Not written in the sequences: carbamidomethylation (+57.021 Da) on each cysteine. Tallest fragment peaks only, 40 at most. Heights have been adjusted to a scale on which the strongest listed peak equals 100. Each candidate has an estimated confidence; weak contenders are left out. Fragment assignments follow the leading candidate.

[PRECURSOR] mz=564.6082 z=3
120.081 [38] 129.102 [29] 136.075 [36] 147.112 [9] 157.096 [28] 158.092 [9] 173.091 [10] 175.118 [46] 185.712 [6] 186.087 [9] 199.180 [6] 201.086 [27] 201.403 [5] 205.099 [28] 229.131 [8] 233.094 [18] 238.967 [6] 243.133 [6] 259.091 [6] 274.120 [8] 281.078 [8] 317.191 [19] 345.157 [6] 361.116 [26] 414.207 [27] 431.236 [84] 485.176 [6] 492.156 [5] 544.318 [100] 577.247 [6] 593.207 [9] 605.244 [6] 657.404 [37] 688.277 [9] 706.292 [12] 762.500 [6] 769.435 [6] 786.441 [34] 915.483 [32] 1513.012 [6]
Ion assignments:
158.092	y1-NH3
173.091	int. AE-CO
175.118	y1
186.087	int. NA
201.086	int. AE
205.099	a2
229.131	y2-NH3
233.094	b2
243.133	int. EL
259.091	int. EE
274.120	int. CL
317.191	y3
345.157	int. CLA
361.116	int. AEC
414.207	y4-NH3
431.236	y4
492.156	int. MAEC
544.318	y5
593.207	b5
657.404	y6
688.277	b6-H2O
706.292	b6
786.441	y7
915.483	y8
Best hit: TMAECLAEELINAAR
Certainty: confident, 99%
Could also be: none
Molecular formula: C69H118N20O25S2
Bond coverage: 10 of 14
Organism: Phaeodactylum tricornutum
Observed mass: 1690.803 Da
Residues whose order the peaks leave open: T1-M2, A3-C5

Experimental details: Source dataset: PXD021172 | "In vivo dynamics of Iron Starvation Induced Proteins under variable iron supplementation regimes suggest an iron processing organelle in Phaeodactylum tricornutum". The sample was taken from Phaeodactylum tricornutum. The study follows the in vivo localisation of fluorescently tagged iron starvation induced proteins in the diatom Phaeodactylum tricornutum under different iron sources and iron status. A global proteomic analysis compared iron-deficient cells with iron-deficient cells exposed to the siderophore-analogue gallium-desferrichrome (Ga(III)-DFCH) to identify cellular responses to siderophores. Conditions of this sample: material: cells. Digestion protease: trypsin. The measurements were made on Q Exactive Plus.